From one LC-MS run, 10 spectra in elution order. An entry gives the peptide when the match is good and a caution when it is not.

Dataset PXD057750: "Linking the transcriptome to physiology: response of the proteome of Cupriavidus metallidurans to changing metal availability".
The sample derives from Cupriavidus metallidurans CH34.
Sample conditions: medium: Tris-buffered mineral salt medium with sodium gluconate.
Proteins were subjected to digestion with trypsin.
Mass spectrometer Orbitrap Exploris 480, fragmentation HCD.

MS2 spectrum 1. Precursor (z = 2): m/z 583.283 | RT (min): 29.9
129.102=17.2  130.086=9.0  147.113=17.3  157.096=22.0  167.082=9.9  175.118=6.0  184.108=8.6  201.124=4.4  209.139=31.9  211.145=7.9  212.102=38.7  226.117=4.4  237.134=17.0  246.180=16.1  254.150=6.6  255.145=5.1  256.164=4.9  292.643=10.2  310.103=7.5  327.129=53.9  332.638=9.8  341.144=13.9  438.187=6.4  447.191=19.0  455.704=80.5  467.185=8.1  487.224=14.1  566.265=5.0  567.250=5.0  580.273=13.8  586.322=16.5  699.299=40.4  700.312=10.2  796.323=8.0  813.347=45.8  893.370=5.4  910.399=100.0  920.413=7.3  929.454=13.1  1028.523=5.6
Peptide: VGVPNDPTN(-17.03)GGR
Chance of being right: 0.70
Observed mass: 1164.551 Da
Annotated peaks:
  175.118 y1
  487.224 y5
  292.643 y6^2+
  699.299 y7
  813.347 y8
  910.399 y9
  455.704 y9^2+
  157.096 b2
  256.164 b3
  566.265 y6-18
  567.250 y6-17
  796.323 y8-17
  893.370 y9-17
  447.191 y9-17^2+
  129.102 a2
  184.108 PN-28 internal
  212.102 PN internal
  254.150 GVP internal
  327.129 PND internal

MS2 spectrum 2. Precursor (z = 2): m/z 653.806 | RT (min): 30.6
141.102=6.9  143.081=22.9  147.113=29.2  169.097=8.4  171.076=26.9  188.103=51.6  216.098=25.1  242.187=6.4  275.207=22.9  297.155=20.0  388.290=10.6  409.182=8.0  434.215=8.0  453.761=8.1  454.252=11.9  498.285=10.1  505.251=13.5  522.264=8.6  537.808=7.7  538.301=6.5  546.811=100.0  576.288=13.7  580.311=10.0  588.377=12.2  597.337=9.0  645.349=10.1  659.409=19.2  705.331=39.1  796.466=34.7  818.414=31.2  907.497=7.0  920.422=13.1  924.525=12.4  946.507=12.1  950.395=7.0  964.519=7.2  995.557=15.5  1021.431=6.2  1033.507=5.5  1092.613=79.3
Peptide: VSVAGN(+0.98)SDQAMAR
Chance of being right: 0.65
Observed mass: 1305.597 Da
Annotated peaks:
  576.288 y5
  950.395 y9
  1021.431 y10
  169.097 b2-18

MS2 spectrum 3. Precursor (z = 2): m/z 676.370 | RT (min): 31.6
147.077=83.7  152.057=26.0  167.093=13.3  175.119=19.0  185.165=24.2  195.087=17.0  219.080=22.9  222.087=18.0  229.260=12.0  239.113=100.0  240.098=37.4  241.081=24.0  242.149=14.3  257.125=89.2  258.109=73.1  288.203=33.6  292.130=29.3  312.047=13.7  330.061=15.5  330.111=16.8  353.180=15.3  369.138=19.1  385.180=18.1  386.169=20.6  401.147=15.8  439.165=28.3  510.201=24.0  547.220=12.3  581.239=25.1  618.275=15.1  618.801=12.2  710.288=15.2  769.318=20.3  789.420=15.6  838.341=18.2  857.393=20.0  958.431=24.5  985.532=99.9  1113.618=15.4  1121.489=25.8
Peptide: THKPVGTLDDLR
Chance of being right: 0.85
Elemental formula: C58H98N18O19
Observed mass: 1350.725 Da
Residues the ladder does not order: T1-H2, P4-D10
Annotated peaks:
  175.119 y1
  288.203 y2
  985.532 y9
  1113.618 y10
  239.113 b2

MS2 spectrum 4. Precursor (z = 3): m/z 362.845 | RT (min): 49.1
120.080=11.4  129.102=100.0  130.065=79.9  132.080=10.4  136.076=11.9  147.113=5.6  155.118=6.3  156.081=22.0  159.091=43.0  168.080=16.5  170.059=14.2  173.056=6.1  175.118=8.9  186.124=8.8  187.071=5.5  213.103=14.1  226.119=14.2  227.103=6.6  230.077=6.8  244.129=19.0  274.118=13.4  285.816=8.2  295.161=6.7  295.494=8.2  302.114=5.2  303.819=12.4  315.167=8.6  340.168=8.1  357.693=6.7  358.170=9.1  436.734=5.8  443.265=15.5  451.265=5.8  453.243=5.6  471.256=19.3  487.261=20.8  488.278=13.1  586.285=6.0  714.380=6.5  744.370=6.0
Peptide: SGVLNDYYR
Chance of being right: 0.55
Observed mass: 1085.513 Da
Annotated peaks:
  175.118 y1
  244.129 b3
  471.256 b5
  586.285 b6
  226.119 b3-18
  453.243 b5-18
  443.265 a5
  136.076 Imm-Y

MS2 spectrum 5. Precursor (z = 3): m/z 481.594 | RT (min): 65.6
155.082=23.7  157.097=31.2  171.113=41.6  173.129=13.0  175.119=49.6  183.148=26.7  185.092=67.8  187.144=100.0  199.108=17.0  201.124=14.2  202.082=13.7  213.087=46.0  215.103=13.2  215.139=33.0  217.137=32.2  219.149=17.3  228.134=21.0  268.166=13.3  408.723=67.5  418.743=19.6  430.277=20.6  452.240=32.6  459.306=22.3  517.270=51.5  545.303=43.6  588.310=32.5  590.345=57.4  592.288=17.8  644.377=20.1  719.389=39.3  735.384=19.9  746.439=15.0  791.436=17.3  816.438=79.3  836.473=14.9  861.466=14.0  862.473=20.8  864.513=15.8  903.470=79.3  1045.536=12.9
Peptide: DPITISPEMK(+57.02)VR
Chance of being right: 0.75
Observed mass: 1441.760 Da
Annotated peaks:
  175.119 y1
  459.306 y3
  590.345 y4
  719.389 y5
  816.438 y6
  408.723 y6^2+
  903.470 y7
  452.240 y7^2+
  213.087 b2
  185.092 a2
  173.129 IS-28 internal
  187.144 IT-28 internal
  201.124 IS internal
  215.139 IT internal

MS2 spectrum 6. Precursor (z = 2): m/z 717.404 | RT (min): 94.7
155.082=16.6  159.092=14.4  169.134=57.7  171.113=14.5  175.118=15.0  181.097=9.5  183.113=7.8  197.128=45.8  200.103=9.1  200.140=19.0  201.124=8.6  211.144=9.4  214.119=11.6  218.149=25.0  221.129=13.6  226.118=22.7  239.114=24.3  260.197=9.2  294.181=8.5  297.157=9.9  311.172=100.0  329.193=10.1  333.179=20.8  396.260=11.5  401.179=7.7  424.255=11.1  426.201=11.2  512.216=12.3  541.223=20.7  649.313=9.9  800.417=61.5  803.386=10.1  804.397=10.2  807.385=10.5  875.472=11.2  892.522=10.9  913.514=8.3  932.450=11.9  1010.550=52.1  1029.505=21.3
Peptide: PVNLPLPQAEN(+0.98)LK
Chance of being right: 0.65
Other possibilities: PVNLPLPQ(+0.98)AENLK (confidence 0.25)
Observed mass: 1432.793 Da
Annotated peaks, assuming the first:
  260.197 y2
  800.417 y7
  1010.550 y9
  197.128 b2
  311.172 b3
  424.255 b4
  169.134 a2
  396.260 a4
  200.103 QA internal
  211.144 LP internal
  214.119 VN internal
  226.118 PQ internal
  297.157 PQA internal
  426.201 PQAE internal
  541.223 PQAEN(+0.98) internal

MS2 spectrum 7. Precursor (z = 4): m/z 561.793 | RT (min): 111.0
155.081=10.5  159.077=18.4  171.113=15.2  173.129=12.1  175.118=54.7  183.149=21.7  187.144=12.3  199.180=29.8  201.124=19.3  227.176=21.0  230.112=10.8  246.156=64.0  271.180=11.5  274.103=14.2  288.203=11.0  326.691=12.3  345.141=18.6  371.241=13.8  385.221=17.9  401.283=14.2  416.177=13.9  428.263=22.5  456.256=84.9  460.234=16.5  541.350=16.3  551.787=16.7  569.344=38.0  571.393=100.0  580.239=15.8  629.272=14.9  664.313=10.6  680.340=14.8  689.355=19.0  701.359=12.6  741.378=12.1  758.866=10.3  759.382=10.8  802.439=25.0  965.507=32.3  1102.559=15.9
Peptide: RVEAITGDN(+0.98)ALHYLQSLDAR as its M+1 isotope
Chance of being right: 0.90
Elemental formula: C96H155N29O33
Observed mass: 2243.143 Da (M+1 peak)
Residues the ladder does not order: R1-E3, T6-G7, N9-L11, Q15-D18
Annotated peaks:
  175.118 y1
  246.156 y2
  689.355 y6
  802.439 y7
  965.507 y8
  1102.559 y9
  551.787 y9^2+
  701.359 y12^2+
  758.866 y13^2+
  385.221 b3
  456.256 b4
  569.344 b5
  326.691 b6-18^2+
  428.263 a4
  159.077 TG internal
  173.129 SL-28 internal
  201.124 SL internal
  274.103 TGD internal

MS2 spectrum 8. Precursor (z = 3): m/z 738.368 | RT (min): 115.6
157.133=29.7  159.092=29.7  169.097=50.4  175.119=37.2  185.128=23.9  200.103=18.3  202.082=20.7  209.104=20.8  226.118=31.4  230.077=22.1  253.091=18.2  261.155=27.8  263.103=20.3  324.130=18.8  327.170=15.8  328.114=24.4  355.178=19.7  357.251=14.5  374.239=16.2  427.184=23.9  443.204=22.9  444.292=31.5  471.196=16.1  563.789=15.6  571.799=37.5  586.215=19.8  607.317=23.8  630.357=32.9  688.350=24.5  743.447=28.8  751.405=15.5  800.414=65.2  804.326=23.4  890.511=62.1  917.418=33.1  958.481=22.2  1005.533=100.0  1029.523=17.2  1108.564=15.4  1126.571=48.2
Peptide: NDPAWYGLVAPAGTPDDVINK
Chance of being right: 0.90
Elemental formula: C100H149N25O32
Observed mass: 2212.082 Da
Residues the ladder does not order: N1-D2, P3-G7, V9-A10, G13-T14, P15-V18, N20-K21
Annotated peaks:
  261.155 y2
  374.239 y3
  800.414 y7
  958.481 y9
  1029.523 y10
  1126.571 y11
  563.789 y11^2+
  230.077 b2
  804.326 b7
  917.418 b8
  1108.564 y11-18
  202.082 a2
  226.118 PAG internal
  328.114 PDD internal
  355.178 PAW internal
  427.184 PDDV internal
  159.092 Imm-W

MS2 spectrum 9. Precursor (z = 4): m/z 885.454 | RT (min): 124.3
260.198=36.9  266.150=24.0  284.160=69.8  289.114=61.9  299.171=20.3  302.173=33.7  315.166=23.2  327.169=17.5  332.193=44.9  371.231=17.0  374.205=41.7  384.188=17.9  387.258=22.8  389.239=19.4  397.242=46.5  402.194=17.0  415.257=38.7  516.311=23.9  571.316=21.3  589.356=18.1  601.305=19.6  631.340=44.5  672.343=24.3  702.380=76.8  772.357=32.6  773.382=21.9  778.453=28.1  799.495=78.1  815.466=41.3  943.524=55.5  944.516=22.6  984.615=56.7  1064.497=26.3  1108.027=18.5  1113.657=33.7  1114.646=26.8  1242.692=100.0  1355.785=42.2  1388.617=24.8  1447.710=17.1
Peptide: (+57.02)-IMEGLAVPASSIVSPQIFGHPGTKPDAYDVEGAK
Chance of being right: 0.15
Other possibilities: IM(+57.02)EGLAVPASSIVSPQIFGHPGTKPDAYDVEGAK (confidence 0.10); IME(+57.02)GLAVPASSIVSPQIFGHPGTKPDAYDVEGAK (confidence 0.05)
Observed mass: 3537.787 Da
Annotated peaks, assuming the first:
  1064.497 y10
  1447.710 y14
  601.305 b5
  672.343 b6

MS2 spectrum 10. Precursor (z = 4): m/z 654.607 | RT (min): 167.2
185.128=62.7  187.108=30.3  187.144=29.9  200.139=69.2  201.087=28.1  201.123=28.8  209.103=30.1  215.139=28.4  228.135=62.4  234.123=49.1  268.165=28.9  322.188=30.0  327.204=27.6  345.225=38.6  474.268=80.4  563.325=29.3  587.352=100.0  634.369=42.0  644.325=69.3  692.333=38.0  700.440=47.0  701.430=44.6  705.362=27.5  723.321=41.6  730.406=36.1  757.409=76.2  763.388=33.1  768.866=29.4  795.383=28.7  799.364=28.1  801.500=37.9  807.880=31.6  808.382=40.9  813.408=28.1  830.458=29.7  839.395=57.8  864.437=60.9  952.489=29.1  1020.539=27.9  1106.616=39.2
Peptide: SIHGPAEFIQTNIVGTFTLLEAVR as its M+2 isotope
Chance of being right: 0.85
Elemental formula: C119H189N31O35
Observed mass: 2614.399 Da (M+2 peak)
Residues the ladder does not order: S1-I2, H3-E7, Q10-V14, G15-T18, A22-R24
Annotated peaks:
  345.225 y3
  474.268 y4
  587.352 y5
  700.440 y6
  1106.616 y10
  201.123 b2
  692.333 b7
  839.395 b8
  952.489 b9
  327.204 NIV internal